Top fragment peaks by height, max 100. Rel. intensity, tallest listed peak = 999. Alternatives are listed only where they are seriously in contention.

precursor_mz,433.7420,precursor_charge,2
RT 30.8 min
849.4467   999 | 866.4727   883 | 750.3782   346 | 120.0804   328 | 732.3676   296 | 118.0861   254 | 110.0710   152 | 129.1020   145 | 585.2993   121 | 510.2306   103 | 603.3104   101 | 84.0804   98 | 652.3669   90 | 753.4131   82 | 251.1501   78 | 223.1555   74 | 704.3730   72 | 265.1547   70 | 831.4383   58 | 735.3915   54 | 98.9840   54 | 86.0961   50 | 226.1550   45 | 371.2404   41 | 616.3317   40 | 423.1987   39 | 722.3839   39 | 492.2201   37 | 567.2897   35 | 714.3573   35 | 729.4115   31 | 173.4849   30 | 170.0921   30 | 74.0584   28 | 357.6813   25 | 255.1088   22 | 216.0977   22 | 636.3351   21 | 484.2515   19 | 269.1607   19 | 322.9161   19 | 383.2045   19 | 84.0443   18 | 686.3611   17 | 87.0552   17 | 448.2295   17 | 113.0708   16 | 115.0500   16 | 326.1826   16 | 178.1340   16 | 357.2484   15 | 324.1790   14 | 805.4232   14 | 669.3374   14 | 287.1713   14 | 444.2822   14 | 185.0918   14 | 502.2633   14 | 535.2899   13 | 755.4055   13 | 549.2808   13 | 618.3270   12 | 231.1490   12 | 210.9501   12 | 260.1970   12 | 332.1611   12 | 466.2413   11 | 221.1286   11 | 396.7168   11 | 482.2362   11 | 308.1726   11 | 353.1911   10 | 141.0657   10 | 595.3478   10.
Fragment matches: 260.1970 [y2]; 357.2484 [y3]; 444.2822 [y4]; 616.3317 [y6]; 729.4115 [y7]; 251.1501 [b2]; 308.1726 [b3]; 423.1987 [b4]; 510.2306 [b5]; 492.2201 [b5-H2O]; 223.1555 [a2]; 482.2362 [a5]; 866.4727 [precursor]; 84.0804 [immonium K-NH3]; 86.0961 [immonium L/I]; 110.0710 [immonium H]
Top candidate: HLGDSPKI
Match confidence: very likely
Error: +4.2 ppm; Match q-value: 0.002; Residues the ladder does not order: K7-I8

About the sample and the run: The sample is from Homo sapiens. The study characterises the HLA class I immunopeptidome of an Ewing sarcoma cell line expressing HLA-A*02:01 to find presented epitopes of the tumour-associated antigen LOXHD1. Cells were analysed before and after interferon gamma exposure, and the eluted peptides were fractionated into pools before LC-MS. The sample: run type: fraction series; strain: SK-N-MC expressing HLA-A*02:01; material: cells; health: Ewing sarcoma; treatment: untreated; extract: HLA class I peptides (bb7.2 immunoprecipitation); fraction: 3. The analysis was done without digesting the sample with a protease. Data acquired on Orbitrap Fusion.